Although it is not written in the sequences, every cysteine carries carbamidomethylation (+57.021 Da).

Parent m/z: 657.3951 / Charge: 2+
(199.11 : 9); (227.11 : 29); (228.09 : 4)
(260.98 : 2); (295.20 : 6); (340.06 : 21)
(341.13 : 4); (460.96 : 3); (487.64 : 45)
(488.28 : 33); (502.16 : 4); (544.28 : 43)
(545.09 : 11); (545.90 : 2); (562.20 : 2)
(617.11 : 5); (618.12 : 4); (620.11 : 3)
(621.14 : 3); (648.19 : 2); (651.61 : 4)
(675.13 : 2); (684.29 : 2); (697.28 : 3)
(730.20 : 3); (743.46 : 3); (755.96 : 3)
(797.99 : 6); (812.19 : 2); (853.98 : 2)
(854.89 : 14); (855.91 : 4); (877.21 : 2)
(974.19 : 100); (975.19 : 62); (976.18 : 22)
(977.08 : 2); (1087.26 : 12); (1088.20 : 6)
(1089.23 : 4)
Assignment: LIIPFLDNQLK (very high, 99%)
PTMs: none
Bond coverage: 6 of 10
Order not shown by the fragments: N8-K11
Assigned peaks:
974.19	y8
975.19	y8 13C
487.64	y8²⁺
544.28	y9²⁺
227.11	b2
340.06	b3
1087.26	y9
199.11	a2
1088.20	y9 13C
617.11	y5
502.16	y4
697.28	b6
730.20	y6
812.19	b7
648.19	prec-H2O²⁺
877.21	y7

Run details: Proteins were cut into peptides with trypsin. Fragmentation type: CID. The fragment scans are low resolution (about ±0.5 m/z).